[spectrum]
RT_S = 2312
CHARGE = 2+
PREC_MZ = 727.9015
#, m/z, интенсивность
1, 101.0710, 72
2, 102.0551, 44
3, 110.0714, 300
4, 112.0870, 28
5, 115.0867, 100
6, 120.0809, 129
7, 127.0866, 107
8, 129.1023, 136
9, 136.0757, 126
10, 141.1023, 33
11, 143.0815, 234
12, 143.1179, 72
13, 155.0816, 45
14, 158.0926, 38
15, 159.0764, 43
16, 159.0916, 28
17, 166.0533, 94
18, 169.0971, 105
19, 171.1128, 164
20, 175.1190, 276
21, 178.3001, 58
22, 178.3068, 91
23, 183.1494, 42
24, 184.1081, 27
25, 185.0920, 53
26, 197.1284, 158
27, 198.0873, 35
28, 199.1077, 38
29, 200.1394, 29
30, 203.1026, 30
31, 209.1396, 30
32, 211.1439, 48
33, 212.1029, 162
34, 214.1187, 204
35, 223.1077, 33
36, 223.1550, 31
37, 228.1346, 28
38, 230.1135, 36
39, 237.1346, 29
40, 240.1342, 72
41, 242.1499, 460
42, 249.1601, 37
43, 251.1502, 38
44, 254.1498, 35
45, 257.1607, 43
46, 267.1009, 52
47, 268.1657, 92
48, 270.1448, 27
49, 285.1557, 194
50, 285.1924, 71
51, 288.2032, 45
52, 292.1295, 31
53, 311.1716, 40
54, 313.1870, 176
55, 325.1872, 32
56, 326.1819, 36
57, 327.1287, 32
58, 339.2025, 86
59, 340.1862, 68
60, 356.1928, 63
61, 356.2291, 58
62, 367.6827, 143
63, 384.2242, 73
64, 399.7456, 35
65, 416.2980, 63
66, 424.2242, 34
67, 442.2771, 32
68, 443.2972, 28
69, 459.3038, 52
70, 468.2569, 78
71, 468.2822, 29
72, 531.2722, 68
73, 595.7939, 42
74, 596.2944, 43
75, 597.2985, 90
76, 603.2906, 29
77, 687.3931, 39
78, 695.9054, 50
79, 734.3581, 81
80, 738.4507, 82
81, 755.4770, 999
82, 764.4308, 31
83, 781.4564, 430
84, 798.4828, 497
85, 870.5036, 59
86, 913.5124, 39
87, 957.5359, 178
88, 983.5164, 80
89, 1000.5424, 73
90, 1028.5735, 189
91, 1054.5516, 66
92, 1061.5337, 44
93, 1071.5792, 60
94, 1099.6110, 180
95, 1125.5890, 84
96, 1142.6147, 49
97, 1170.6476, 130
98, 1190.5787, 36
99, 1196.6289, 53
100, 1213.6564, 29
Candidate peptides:
- AAVAAASDPLEK[Carbamyl]LR: 0.90
Error: -0.3 ppm; Bond coverage: 10 of 13; Measured neutral mass: 1453.788 Da; Order not fixed by the main ion series: P9-E11
Matched peaks:
102.0551 → immonium E
112.0870 → immonium R-NH3
115.0867 → a2
143.0815 → b2
158.0926 → y1-NH3
175.1190 → y1
212.1029 → internal AAS-H2O
214.1187 → internal AAA
230.1135 → internal AAS
242.1499 → b3
285.1924 → a4
288.2032 → y2
313.1870 → b4
340.1862 → internal PLE
356.2291 → a5
384.2242 → b5
442.2771 → y3-NH3
459.3038 → y3
781.4564 → y6-NH3
798.4828 → y6
913.5124 → y7
983.5164 → y8-NH3
1000.5424 → y8
1054.5516 → y9-NH3
1071.5792 → y9
1125.5890 → y10-NH3
1142.6147 → y10
1196.6289 → y11-NH3
1213.6564 → y11

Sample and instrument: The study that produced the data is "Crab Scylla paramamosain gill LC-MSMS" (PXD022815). The sample was obtained from Scylla paramamosain. Protein digestion was performed with trypsin. Setup: Orbitrap Fusion Lumos, HCD.